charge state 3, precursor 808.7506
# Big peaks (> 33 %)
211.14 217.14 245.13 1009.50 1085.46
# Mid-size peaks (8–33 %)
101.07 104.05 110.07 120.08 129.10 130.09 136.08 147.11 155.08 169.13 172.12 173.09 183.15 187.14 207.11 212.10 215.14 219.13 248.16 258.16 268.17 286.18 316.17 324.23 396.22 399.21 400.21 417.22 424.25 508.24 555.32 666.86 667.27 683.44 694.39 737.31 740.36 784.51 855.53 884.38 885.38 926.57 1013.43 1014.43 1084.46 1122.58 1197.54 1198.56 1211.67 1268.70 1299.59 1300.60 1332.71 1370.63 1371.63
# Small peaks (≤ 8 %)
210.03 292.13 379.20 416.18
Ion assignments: 147.11: y1; 683.44: y7; 855.53: y9; 926.57: y10; 1211.67: y13; 1268.70: y14; 416.18: b4; 740.36: b8; 129.10: y1-H2O; 130.09: y1-NH3; 101.07: Q immonium; 104.05: M immonium
Candidate peptides:
1. SAQEAGPVSTEVGPGMAATPAALALK (confidence 0.90)
Modifications: none
Calculated mass: 2423.2366 Da
Precursor mass error: -2.7 ppm
Matched intensity: 16%
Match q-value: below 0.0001
From protein: glutamate--tRNA ligase (DPMN_099583, A0A9D4LF73)

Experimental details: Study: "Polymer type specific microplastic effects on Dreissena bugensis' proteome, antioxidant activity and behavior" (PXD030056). Organism of origin: Dreissena rostriformis bugensis. Experimental condition: material: digestive gland. Enzyme: trypsin. Data acquired on Q Exactive HF-X.